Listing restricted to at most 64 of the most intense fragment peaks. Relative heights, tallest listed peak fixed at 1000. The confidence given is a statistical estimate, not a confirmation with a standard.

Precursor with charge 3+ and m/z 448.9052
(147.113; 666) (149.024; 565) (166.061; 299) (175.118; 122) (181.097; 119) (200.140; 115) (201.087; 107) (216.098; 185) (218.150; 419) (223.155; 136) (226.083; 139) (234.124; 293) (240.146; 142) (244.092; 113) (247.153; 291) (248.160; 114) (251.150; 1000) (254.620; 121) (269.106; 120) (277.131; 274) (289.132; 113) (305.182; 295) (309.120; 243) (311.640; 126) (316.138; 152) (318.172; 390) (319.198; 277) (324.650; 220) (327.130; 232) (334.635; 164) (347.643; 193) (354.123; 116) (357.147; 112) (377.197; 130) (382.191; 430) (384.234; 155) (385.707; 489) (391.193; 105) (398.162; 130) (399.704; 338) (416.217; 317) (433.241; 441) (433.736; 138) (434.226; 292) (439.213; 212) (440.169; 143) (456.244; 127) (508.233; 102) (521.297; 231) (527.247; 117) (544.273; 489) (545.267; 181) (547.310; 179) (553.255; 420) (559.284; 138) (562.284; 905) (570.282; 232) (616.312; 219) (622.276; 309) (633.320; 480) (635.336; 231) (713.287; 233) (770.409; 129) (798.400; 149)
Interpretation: LNRHNYIEGTK (confidence 0.99)
Monoisotopic mass: 1343.6946 Da
Precursor mass error: -0.6 ppm
Share of listed intensity explained: 25%
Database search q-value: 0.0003
Neutral mass: 1343.694 Da
Matched peaks:
y1	147.113
a2	200.140
y2	248.160
y3	305.182
b5++	318.172
b3	384.234
b6-NH3++	391.193
b6++	399.704
y4-H2O	416.217
y4	434.226
b7++	456.244
b4	521.297
y5	547.310
y10++	616.312
b5	635.336
a6	770.409
b6	798.400
Further peaks fit a co-eluting peptide: IHMGNC(cam)AENTAK [z=3] - y2 218.150, b2 251.150, y3 319.198, b3 382.191, y4 433.241, b4 439.213, b5 553.255, y5 562.284, y6 633.320, b6 713.287

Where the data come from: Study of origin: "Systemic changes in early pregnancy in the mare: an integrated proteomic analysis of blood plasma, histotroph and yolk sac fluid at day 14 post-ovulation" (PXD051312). Organism of origin: Equus caballus. Peptides were produced with trypsin as the protease. Fragmentation method: HCD.